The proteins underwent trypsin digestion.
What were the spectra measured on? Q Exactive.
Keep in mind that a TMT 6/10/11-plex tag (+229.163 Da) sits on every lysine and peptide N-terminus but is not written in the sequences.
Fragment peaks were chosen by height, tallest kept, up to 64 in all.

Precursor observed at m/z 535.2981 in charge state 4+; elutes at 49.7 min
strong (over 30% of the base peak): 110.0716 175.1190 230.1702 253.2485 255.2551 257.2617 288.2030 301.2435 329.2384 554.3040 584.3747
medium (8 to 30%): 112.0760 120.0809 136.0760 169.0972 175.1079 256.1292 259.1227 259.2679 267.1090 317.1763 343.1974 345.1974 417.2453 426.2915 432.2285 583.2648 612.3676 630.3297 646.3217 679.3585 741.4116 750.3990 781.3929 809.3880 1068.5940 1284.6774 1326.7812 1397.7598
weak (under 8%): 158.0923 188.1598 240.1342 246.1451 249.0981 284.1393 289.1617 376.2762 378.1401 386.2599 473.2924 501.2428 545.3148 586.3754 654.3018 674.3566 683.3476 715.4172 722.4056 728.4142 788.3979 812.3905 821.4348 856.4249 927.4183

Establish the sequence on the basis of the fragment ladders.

The uncharged mass of the precursor at m/z 535.2981 (4+) is 2137.163 Da.

y series from the C-terminal end, starting value H2O + H+ (19.018):
y1 175.1190: +156.1012 = R
y2 288.2030: +113.0840 = L/I
y3 417.2453: +129.0423 = E
y4 554.3040: +137.0587 = H
y5 683.3476: +129.0436 = E
y6 812.3905: +129.0429 = E
y7 927.4183: +115.0278 = D
y8 1284.6774: +357.2591 = K(+229.16)
y9 1397.7598: +113.0824 = L/I
Final y -> MH+: 740.41 = an unassigned stretch

The b ladder begins at 1.007 (a proton) and is read from the N-terminus:
b1 329.2384: +328.2311 = V with the terminal +229.16
b2 426.2915: +97.0531 = P
b3 612.3676: +186.0761 = W
b4 741.4116: +129.0440 = E
b? 1326.7812: +585.3696 = an unassigned stretch

Assigned peptide VPWEIKDEEHEIR, theoretical mass 2137.157 Da. The ladders do not distinguish L from I.

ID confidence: 99%
Peaks accounted for: b1 (329.2384), intact tag (230.1702), y1 (175.1190), a1 (301.2435), a3 (584.3747), immonium H (110.0716), y2 (288.2030), y4 (554.3040), y9 (1397.7598), b4 (741.4116), b3 (612.3676), y3 (417.2453), y8 (1284.6774), b2 (426.2915), b7 (1326.7812), int EH (267.1090), int KD (473.2924), y7 (927.4183), int PW (284.1393), int IKD (586.3754), int EH-H2O (249.0981), y1-NH3 (158.0923), b8++ (728.4142), y6 (812.3905), y5 (683.3476), int EIKD (715.4172)